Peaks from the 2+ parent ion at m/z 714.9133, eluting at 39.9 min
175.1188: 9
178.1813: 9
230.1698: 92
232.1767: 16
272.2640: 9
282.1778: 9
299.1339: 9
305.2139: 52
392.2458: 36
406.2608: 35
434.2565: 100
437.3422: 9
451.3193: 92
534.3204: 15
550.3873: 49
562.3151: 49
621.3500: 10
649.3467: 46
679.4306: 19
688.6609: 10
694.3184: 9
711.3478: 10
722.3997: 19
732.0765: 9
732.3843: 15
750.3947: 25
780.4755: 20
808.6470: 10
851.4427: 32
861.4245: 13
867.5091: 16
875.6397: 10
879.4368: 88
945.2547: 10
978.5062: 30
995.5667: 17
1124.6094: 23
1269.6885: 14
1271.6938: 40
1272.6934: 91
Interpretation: (tmtpro)-EQSTEVK(tmtpro) [99%]
Calculated monoisotopic mass: 1427.8117 Da
Intensity explained: 63%
Backbone bonds with an ion: 6 of 6
From protein: Oxidation resistance protein 1 (Oxr1, Q4KMM3)
Location: 432-438
Measured neutral mass: 1427.812 Da
Ions assigned: [(305.2139, "whole tag"), (406.2608, "a1"), (434.2565, "b1"), (451.3193, "y1"), (534.3204, "a2"), (550.3873, "y2"), (562.3151, "b2"), (621.3500, "a3"), (649.3467, "b3"), (679.4306, "y3"), (722.3997, "a4"), (732.3843, "b4-H2O"), (750.3947, "b4"), (780.4755, "y4"), (851.4427, "a5"), (861.4245, "b5-H2O"), (867.5091, "y5"), (879.4368, "b5"), (978.5062, "b6"), (995.5667, "y6")]

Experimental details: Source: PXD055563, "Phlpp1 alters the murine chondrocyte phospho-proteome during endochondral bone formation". The sample was sourced from Mus musculus. Recorded for this sample: material: chondrocytes; extract: total protein (unenriched); fraction: 06. Protease used: trypsin. Run on Orbitrap Fusion Lumos.